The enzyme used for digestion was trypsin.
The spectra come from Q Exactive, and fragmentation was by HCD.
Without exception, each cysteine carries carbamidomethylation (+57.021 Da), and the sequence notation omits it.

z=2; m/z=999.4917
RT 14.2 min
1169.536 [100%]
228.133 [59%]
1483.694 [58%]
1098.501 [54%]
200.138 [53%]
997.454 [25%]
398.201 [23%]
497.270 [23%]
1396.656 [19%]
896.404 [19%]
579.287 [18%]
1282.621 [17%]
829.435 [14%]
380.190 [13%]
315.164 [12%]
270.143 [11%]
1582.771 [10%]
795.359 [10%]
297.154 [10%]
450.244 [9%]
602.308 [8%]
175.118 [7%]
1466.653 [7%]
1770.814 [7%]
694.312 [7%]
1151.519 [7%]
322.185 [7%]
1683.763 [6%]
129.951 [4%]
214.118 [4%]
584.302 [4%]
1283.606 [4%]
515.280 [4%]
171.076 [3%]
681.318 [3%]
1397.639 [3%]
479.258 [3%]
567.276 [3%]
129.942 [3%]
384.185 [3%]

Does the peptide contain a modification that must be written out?
None.

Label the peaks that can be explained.
| m/z | ion |
|---|---|
| 175.118 | y1 +R |
| 322.185 | y2 +F |
| 450.244 | y3 +Q |
| 579.287 | y4 +E |
| 694.312 | y5 +D |
| 795.359 | y6 +T |
| 896.404 | y7 +T |
| 997.454 | y8 +T |
| 1098.501 | y9 +T |
| 1169.536 | y10 +A |
| 1282.621 | y11 +I |
| 1396.656 | y12 +N |
| 1483.694 | y13 +S |
| 1582.771 | y14 +V |
| 228.133 | b2 +NI |
| 315.164 | b3 +S |
| 515.280 | b5 +TV |
| 602.308 | b6 +S |
| 829.435 | b8 +NI |
| 1151.519 | y10-H2O |
| 297.154 | b3-H2O |
| 398.201 | b4-H2O |
| 497.270 | b5-H2O |
| 584.302 | b6-H2O |
| 200.138 | a2 |

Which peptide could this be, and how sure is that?
NISTVSNIATTTTDEQFR
Posterior probability: 0.99
Alternatives: none found

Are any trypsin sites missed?
No missed sites.

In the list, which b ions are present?
b2, b3, b5, b6 and b8.

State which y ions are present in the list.
y1, y2, y3, y4, y5, y6, y7, y8, y9, y10, y11, y12, y13 and y14.

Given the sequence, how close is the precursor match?
The calculated m/z comes out at 999.4924, for an error of -0.7 ppm.